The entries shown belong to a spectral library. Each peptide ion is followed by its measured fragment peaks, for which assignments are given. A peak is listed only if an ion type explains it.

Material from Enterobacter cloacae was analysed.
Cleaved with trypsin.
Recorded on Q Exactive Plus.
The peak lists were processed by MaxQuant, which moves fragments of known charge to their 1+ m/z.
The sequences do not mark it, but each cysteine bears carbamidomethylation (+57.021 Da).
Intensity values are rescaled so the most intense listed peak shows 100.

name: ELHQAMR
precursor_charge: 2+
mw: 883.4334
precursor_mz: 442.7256
mass: [642.315,110.072,505.257,86.097,175.119,377.199,101.072,215.140,243.135,362.184,200.103,223.156,112.088,84.045,172.109,102.056,306.164,158.092,251.150]
I: [100,85,49,42,29,28,27,22,15,15,10,9,8,8,8,7,6,6,6]
ion: ["y5","Imm-H","y4","Imm-L/I","y1","y3","Imm-Q","a2","b2","b3-H2O","internal-QA","internal-LH-CO","Imm-R-NH3","Imm-E-H2O","internal-QA-CO","a1","y2","y1-NH3","internal-LH"]
Assignment confidence: very strong, 99%